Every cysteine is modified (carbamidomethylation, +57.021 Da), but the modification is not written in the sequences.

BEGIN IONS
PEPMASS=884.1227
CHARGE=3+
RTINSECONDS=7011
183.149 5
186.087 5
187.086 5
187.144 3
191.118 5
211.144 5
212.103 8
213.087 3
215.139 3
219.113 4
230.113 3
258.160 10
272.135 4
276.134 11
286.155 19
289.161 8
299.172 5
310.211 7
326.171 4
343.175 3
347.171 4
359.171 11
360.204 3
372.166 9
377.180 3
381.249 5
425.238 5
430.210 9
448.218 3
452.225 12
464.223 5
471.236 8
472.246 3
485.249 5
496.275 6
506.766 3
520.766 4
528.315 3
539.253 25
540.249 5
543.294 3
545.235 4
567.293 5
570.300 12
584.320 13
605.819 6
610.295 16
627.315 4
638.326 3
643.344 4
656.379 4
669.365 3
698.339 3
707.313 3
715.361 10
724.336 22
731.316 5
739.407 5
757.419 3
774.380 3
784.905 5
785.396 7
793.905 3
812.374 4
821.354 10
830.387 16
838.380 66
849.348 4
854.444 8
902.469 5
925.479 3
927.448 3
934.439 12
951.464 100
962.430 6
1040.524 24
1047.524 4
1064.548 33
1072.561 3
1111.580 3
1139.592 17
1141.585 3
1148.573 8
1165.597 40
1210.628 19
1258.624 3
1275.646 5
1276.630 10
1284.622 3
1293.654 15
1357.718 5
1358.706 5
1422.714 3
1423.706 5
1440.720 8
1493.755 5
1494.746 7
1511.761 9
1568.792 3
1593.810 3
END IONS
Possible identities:
#1 VWGQLMDPIVAFQTIINNASYNR, probability 0.99
Elemental formula: C120H184N32O34S; Theoretical neutral mass: 2649.3373 Da; Precursor mass error: +3.4 ppm; Organism: Homo sapiens; Stretches of unproven order: V1-W2, N22-R23
Fragment ions:
- y8, 951.464
- y7, 838.380
- y10, 1165.597
- y9, 1064.548
- y4, 539.253
- b9, 1040.524
- y6, 724.336
- b2, 286.155
- b11, 1210.628
- b10, 1139.592
- b7, 830.387
- y5, 610.295
- y11, 1293.654
- b5, 584.320
- y8-NH3, 934.439
- y3, 452.225
- internal FQT-H2O, 359.171
- internal FQ, 276.134
- a2, 258.160
- y7-NH3, 821.354
- b6, 715.361
- y11-NH3, 1276.630
- internal WGQ, 372.166
- y13, 1511.761
- internal GQLM, 430.210
- y2, 289.161
- internal QT-H2O, 212.103
- b4, 471.236
- y12, 1440.720
- y10-NH3, 1148.573
- y13-NH3, 1494.746
- internal PIV, 310.211
- internal GQL, 299.172
- y16-NH3++, 902.469
- internal PI-CO, 183.149
- y11-H2O, 1275.646
- internal PI, 211.144
- internal AF-CO, 191.118
- internal PIVA, 381.249
- internal DPIV, 425.238
- y13-H2O, 1493.755
- internal GQ, 186.087
- y12-NH3, 1423.706
- internal WGQL, 485.249
- b5-NH3, 567.293
- b7-H2O, 812.374
- y2-NH3, 272.135
- internal DPI, 326.171
- internal AFQ, 347.171
- y9-NH3, 1047.524
- internal PIVAFQ, 656.379
- internal AF, 219.113
- b6-NH3, 698.339
- internal TI-CO, 187.144
- y11-H2O++, 638.326
- y12-H2O, 1422.714
- internal AFQT, 448.218
- internal QT, 230.113
- b8, 927.448
- y6-NH3, 707.313
- b3, 343.175
- internal PIVAF, 528.315
- y14-NH3, 1593.810
- internal TI, 215.139
- internal DP, 213.087
- b14-H2O, 1568.792
- internal FQT, 377.180

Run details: The sample was sourced from Homo sapiens. Digest: trypsin. Tandem mass spectra were obtained by HCD.